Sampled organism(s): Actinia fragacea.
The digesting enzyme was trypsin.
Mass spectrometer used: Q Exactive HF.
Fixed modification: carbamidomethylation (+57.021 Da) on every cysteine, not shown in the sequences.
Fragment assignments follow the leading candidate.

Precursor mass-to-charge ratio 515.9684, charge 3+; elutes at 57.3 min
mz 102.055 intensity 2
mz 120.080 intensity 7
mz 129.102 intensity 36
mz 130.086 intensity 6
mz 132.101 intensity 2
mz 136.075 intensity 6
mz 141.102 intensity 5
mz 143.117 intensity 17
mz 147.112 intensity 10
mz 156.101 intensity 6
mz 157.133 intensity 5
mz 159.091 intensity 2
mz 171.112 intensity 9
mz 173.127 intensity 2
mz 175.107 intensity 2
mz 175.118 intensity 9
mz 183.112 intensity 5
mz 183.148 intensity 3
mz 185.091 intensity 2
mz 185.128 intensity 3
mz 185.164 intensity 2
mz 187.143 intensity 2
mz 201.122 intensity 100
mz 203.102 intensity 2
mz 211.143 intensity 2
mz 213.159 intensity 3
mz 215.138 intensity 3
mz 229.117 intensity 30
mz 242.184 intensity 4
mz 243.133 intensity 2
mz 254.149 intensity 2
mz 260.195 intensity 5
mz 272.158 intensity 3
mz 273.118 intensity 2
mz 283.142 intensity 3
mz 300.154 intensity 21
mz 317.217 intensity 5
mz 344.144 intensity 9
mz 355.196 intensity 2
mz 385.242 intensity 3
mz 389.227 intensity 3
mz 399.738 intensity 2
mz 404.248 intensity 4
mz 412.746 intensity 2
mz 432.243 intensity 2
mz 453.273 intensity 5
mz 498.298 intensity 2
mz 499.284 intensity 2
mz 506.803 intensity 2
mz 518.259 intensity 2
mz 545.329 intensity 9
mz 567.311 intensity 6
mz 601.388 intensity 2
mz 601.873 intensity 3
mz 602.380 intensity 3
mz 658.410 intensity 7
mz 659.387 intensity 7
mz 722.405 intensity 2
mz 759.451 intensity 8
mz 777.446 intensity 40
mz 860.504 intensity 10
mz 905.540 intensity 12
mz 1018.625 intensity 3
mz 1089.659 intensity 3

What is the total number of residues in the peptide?
Residues: 14.

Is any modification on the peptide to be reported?
No, none to report.

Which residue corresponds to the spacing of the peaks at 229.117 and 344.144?
The two peaks differ by 115.027; this matches aspartate (D), residue mass 115.027.

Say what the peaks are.
| m/z | ion |
|---|---|
| 147.112 | y1 |
| 260.195 | y2 |
| 404.248 | y4 |
| 567.311 | y5 |
| 777.446 | y7 |
| 389.227 | y7 2+ |
| 905.540 | y8 |
| 453.273 | y8 2+ |
| 1018.625 | y9 |
| 1089.659 | y10 |
| 545.329 | y10 2+ |
| 601.873 | y11 2+ |
| 659.387 | y12 2+ |
| 229.117 | b2 |
| 344.144 | b3 |
| 129.102 | y1-H2O |
| 130.086 | y1-NH3 |
| 242.184 | y2-H2O |
| 201.122 | a2 |
| 157.133 | int(IA-CO) |
| 183.148 | int(PI-CO) |
| 185.128 | int(IA) |
| 211.143 | int(PI) |
| 300.154 | int(DIA) |
| 518.259 | int(PIYGS) |
| 136.075 | Y immonium |
| 602.380 | y11 2+ iso1 |

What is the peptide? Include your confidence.
DIDIAIKPIYGSLK (near certain)